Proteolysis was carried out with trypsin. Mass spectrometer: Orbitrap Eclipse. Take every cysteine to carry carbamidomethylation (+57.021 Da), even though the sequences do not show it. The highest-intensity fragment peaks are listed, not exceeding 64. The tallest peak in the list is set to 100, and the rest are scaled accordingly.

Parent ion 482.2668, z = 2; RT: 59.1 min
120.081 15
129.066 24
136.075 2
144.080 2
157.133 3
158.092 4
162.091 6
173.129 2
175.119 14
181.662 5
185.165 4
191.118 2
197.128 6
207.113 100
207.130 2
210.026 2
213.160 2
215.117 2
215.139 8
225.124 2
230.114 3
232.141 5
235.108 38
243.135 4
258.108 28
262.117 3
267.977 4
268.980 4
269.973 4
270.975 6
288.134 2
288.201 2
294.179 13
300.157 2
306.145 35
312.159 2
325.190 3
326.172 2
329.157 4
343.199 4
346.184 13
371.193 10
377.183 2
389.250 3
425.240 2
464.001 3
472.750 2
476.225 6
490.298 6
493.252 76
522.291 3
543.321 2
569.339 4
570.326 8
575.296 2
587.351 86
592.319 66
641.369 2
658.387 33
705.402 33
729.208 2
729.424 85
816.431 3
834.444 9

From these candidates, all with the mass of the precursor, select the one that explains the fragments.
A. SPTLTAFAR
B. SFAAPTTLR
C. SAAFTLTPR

Result: B, SFAAPTTLR. Matched b and y ions stand at 1 for A, 11 for B and 5 for C.

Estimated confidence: 0.99
Explained peaks:
| m/z | ion |
|---|---|
| 120.081 | immonium F |
| 158.092 | y1-NH3+ |
| 175.119 | y1+ |
| 197.128 | int. TL-H2O |
| 207.113 | a2+ |
| 215.139 | int. TL |
| 235.108 | b2+ |
| 288.134 | b3-H2O+ |
| 288.201 | y2+ |
| 294.179 | y5++ |
| 300.157 | int. PTT |
| 306.145 | b3+ |
| 377.183 | b4+ |
| 389.250 | y3+ |
| 490.298 | y4+ |
| 569.339 | y5-H2O+ |
| 570.326 | y5-NH3+ |
| 587.351 | y5+ |
| 658.387 | y6+ |
| 729.424 | y7+ |
Further peaks fit a co-eluting peptide: GAELVFNGR, charge 2, m/z 481.76; its peaks: b2+ 129.066, y2+ 232.141, b3+ 258.108, y3+ 346.184, b4+ 371.193, y4+ 493.252, y5+ 592.319, y6+ 705.402, y7+ 834.444